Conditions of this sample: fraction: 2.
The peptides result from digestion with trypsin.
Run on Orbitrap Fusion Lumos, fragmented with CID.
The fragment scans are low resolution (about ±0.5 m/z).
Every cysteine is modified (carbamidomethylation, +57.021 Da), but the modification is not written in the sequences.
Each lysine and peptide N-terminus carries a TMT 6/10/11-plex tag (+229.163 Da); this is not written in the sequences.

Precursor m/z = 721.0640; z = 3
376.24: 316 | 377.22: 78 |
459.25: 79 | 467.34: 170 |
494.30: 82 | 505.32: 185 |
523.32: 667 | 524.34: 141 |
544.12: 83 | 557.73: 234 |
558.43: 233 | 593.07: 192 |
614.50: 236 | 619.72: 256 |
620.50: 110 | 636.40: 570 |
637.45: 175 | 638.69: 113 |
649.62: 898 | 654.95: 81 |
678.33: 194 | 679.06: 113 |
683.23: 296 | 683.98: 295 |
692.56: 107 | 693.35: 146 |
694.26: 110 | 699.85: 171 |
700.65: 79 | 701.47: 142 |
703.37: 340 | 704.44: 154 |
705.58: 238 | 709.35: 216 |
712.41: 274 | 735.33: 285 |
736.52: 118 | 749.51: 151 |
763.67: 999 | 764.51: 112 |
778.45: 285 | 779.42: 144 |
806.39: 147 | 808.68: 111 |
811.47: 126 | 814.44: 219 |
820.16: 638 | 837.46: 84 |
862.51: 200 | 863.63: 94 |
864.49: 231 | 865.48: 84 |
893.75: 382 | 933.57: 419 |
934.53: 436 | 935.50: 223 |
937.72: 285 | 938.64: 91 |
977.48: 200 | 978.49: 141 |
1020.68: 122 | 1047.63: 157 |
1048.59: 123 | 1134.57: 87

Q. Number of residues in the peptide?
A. 14 residues long.

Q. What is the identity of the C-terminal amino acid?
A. That is lysine (K).

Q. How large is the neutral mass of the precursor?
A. Multiplying (m/z − 1.00728) by 3 gives a neutral mass of 2160.170 Da.

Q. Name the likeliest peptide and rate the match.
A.
* QFPFLASNYEVIM(ox)K, probability 0.99

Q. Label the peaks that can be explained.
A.
* 376.24 = y1
* 377.22 = y1 13C
* 505.32 = b2
* 523.32 = y2
* 524.34 = y2 13C
* 636.40 = y3
* 637.45 = y3 13C
* 649.62 = b9^2
* 735.33 = y4
* 736.52 = y4 13C
* 749.51 = b4
* 763.67 = b11^2
* 820.16 = b12^2
* 862.51 = b5
* 863.63 = b5 13C
* 864.49 = y5
* 865.48 = y5 13C
* 893.75 = b13^2
* 933.57 = b6
* 1134.57 = b8

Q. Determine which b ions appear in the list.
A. b2, b4, b5, b6, b8, b9, b11, b12 and b13.

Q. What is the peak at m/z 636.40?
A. The peak at m/z 636.40 comes from y3, that is, the last 3 residues (IMK), charge 1+.

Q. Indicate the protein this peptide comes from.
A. DNA-directed RNA polymerase I subunit RPA1 (POLR1A, O95602), residues 1036 to 1049.

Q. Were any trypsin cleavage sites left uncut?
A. The peptide contains none.